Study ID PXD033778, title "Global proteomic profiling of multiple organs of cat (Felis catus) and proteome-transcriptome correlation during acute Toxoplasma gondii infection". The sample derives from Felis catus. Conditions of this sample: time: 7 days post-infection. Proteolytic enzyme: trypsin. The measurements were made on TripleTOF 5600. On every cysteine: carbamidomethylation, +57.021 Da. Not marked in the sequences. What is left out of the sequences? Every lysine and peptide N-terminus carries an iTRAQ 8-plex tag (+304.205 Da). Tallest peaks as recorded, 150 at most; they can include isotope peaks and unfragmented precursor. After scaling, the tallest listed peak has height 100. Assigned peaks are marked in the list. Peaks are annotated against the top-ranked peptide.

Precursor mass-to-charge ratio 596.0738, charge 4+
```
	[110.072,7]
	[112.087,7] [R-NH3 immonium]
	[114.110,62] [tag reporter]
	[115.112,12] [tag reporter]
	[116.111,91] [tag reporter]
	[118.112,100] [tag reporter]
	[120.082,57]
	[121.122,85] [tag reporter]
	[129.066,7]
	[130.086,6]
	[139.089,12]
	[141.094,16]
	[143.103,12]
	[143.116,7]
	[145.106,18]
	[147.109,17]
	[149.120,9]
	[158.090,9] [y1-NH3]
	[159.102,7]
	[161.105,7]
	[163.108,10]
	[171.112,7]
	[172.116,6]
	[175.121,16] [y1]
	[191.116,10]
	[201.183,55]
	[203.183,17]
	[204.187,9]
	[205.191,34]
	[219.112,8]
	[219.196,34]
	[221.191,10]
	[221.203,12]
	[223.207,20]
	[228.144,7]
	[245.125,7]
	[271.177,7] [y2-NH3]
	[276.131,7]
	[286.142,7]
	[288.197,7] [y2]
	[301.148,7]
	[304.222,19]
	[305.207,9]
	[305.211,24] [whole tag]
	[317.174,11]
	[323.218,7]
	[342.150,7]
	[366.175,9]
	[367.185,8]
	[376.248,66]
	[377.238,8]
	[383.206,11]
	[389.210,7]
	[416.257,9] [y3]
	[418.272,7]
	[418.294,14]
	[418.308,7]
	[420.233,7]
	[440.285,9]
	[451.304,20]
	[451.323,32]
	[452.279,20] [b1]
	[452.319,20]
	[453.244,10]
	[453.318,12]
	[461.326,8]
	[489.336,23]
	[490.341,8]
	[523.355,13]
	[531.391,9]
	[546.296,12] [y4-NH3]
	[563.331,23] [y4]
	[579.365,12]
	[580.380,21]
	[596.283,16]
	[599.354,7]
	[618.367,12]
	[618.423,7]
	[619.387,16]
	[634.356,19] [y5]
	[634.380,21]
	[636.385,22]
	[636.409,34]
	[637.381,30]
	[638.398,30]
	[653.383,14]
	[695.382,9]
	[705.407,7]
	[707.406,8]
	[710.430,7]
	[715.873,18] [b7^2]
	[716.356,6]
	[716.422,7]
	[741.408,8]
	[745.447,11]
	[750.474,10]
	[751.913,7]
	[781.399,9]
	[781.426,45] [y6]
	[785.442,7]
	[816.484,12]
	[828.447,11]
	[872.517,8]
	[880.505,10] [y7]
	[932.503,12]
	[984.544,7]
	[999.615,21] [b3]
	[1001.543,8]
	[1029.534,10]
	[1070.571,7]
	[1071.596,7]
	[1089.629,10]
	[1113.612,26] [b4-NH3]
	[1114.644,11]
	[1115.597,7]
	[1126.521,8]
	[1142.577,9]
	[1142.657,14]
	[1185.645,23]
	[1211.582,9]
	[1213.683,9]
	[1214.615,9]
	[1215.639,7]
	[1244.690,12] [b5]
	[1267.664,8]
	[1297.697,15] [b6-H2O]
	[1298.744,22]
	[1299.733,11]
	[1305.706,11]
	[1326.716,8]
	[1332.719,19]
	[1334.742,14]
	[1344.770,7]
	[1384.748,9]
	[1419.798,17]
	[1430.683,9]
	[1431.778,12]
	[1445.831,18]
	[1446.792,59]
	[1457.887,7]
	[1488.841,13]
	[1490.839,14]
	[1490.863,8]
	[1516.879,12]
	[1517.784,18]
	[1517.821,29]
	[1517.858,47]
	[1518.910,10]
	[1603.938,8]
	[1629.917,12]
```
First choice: FKDMNADAVFAFQLR
Match probability: 99%
PTMs: only the fixed ones; Matched intensity: 27%; Cleavages seen: 11 of 14; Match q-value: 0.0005; Precursor neutral mass: 2380.266 Da